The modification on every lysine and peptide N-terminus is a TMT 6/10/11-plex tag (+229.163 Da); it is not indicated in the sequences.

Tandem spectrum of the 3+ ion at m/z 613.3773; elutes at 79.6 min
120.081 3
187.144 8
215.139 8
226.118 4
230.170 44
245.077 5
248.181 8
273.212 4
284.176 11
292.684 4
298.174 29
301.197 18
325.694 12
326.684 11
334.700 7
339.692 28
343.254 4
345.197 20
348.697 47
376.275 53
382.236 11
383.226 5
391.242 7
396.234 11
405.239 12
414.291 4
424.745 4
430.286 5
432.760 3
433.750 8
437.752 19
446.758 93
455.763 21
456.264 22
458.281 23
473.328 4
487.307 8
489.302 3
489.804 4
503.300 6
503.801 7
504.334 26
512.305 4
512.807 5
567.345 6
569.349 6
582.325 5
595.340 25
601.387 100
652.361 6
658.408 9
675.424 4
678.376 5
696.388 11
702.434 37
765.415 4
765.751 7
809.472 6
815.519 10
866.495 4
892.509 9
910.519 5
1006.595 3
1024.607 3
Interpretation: DLHTLTLITPQK
How sure: confident
Monoisotopic mass: 1837.1079 Da | Matched intensity: 79% | Bond coverage: 11 of 11 | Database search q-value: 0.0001 | Species: Drosophila melanogaster
Assigned peaks:
| m/z | ion |
|---|---|
| 187.14 | TL-CO internal |
| 215.14 | TL internal |
| 226.12 | PQ internal |
| 230.17 | whole tag |
| 292.68 | y3-NH3++ |
| 298.17 | b3++ |
| 301.20 | y3++ |
| 339.69 | b4-H2O++ |
| 345.20 | b1+ |
| 348.70 | b4++ |
| 376.28 | y1+ |
| 396.23 | b5-H2O++ |
| 405.24 | b5++ |
| 430.29 | a2+ |
| 446.76 | b6-H2O++ |
| 455.76 | b6++ |
| 456.26 | b6++ isotope |
| 458.28 | b2+ |
| 487.31 | y2-NH3+ |
| 503.30 | b7-H2O++ |
| 503.80 | b7-H2O++ isotope |
| 504.33 | y2+ |
| 512.31 | b7++ |
| 512.81 | b7++ isotope |
| 567.35 | a3+ |
| 595.34 | b3+ |
| 601.39 | y3+ |
| 678.38 | b4-H2O+ |
| 696.39 | b4+ |
| 702.43 | y4+ |
| 809.47 | b5+ |
| 815.52 | y5+ |
| 892.51 | b6-H2O+ |
| 910.52 | b6+ |

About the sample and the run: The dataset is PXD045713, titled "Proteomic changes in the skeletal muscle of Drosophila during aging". Species sampled: Drosophila melanogaster. Recorded for this sample: run type: fraction series; strain: w1118; material: thorax (skeletal muscle), male; mixed conditions: age 1 week and 8 weeks; fraction: 6. The protease used was trypsin. Setup: Orbitrap Fusion, HCD.